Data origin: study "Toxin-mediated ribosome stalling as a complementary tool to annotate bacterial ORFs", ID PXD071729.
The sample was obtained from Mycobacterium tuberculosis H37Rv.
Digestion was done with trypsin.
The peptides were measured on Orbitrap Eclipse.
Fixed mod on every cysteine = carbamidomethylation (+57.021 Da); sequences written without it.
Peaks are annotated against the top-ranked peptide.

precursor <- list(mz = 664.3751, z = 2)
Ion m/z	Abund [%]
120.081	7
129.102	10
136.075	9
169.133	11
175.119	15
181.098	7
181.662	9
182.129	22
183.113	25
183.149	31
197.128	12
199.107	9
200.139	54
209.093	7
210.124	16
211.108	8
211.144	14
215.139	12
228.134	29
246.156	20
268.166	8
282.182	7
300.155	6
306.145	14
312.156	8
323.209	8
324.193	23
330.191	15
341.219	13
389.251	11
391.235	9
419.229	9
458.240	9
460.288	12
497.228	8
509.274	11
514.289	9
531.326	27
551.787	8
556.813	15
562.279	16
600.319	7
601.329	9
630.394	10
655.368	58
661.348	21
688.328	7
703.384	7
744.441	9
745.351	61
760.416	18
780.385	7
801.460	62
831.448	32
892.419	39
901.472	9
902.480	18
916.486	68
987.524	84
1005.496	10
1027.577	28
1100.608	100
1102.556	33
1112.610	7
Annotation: {"175.119": "y1", "389.251": "y3", "460.288": "y4", "531.326": "y5", "630.394": "y6", "744.441": "y7", "801.460": "y8", "916.486": "y9", "987.524": "y10", "1100.608": "y11", "228.134": "b2", "341.219": "b3", "210.124": "b2-H2O", "211.108": "b2-NH3", "323.209": "b3-H2O", "324.193": "b3-NH3", "509.274": "b5-H2O", "780.385": "b8-NH3", "200.139": "a2", "655.368": "parent-H2O^2", "197.128": "internal LT-H2O", "215.139": "internal LT", "300.155": "internal LAD"}
Best candidate: QVLADGNVAALTR - 0.90
Molecular formula: C56H98N18O19 | Share of listed intensity explained: 51% | Bonds covered: 10 of 12 | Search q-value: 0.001 | Taxon: Mycobacterium tuberculosis | Measured neutral mass: 1326.736 Da | Order taken from the database: Q1-V2, L11-T12